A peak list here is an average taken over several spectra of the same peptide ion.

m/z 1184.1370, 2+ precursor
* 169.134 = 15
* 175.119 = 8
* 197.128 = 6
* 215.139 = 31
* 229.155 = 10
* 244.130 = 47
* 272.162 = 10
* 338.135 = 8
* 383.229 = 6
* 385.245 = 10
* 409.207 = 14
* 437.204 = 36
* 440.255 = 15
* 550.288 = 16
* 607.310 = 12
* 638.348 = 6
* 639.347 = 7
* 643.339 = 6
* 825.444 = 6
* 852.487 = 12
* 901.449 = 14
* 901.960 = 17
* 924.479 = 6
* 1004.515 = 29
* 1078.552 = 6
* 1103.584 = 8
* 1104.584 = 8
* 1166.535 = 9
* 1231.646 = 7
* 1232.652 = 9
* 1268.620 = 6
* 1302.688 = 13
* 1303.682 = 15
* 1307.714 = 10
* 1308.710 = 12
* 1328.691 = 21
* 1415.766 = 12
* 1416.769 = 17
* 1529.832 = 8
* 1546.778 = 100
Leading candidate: VLPDGTQQILAQVPAYQLEQR (high, 90%)
PTMs: none | Molecular formula: C105H171N29O33 | Stretches of unproven order: V1-I9, P14-Q20
Peak assignments: 175.119 = y1, 1004.515 = y8, 1103.584 = y9, 1104.584 = y9+i, 1231.646 = y10, 1232.652 = y10+i, 1302.688 = y11, 1303.682 = y11+i, 1415.766 = y12, 1416.769 = y12+i

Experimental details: The biological material was derived from Escherichia coli. Fragmentation by HCD.